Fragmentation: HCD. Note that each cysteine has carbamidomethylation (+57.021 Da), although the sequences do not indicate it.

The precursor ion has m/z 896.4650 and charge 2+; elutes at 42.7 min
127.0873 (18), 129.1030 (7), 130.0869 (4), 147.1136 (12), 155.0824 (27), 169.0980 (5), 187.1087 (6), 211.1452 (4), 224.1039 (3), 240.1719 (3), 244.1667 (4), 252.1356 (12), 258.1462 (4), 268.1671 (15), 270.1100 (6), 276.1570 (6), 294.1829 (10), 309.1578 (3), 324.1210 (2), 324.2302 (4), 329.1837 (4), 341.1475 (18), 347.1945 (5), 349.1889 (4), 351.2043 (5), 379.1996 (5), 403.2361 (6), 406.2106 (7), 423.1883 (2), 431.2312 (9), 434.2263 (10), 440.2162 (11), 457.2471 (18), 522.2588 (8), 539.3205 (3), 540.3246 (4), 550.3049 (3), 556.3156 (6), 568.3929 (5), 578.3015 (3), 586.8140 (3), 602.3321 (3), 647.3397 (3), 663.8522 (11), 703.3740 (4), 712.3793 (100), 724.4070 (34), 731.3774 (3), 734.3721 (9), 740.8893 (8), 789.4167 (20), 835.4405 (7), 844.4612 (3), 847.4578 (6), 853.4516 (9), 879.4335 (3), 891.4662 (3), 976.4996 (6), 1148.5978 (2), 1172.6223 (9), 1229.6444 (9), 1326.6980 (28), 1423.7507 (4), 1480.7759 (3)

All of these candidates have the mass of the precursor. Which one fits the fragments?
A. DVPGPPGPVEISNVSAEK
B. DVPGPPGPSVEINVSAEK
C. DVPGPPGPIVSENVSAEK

Result: A, DVPGPPGPVEISNVSAEK.

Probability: 0.99
Fragment ions:
127.0873: PG-CO internal
129.1030: y1-H2O
130.0869: y1-NH3
147.1136: y1
155.0824: PG internal
187.1087: a2
252.1356: PGP internal
258.1462: y2-H2O
276.1570: y2
309.1578: GPPG internal
329.1837: y3-H2O
347.1945: y3
349.1889: PGPP internal
351.2043: VPGP internal
406.2106: PGPPG internal
434.2263: y4
578.3015: y11-NH3 2+
586.8140: y11 2+
647.3397: y6
663.8522: y13 2+
703.3740: y14-H2O 2+
712.3793: y14 2+
734.3721: y7
740.8893: y15 2+
789.4167: y16 2+
847.4578: y8
976.4996: y9
1172.6223: y11
1229.6444: y12
1326.6980: y13
1423.7507: y14
1480.7759: y15